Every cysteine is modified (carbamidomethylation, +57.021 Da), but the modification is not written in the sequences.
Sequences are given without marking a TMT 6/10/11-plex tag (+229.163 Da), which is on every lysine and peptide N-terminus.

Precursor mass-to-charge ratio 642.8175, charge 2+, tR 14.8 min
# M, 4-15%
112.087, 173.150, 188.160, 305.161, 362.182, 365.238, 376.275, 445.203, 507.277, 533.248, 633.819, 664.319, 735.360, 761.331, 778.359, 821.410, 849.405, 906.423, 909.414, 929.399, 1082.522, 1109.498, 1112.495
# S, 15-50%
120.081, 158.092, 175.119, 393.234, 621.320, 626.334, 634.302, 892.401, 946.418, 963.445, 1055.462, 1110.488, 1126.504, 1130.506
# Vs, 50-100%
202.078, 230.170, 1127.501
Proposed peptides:
#1 YNNNNGGFR [high]
Calculated mass: 1283.6210 Da
Mass error: -0.4 ppm
Backbone bonds with an ion: 8 of 8
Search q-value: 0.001
Observed mass: 1283.620 Da
Peak labels: y1 175.119, y6 664.319, y7 778.359, y8 892.401, b1 393.234, b2 507.277, b3 621.320, b4 735.360, b5 849.405, b6 906.423, b7 963.445, y1-NH3 158.092, y2-NH3 305.161, y3-NH3 362.182, y5-NH3 533.248, y7-NH3 761.331, b7-NH3 946.418, a1 365.238, a5 821.410, precursor-H2O++ 633.819, precursor-NH3++ 634.302, imm R-NH3 112.087, imm F 120.081, intact tag 230.170

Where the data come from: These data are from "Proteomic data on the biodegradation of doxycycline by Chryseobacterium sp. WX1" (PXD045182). Taxonomy: Chryseobacterium sp. P567. Experimental condition: strain: WX1; material: cells; time: 24 h; medium: doxycycline degradation medium. The peptides come from proteins digested with trypsin. Setup: Orbitrap Exploris 480, HCD.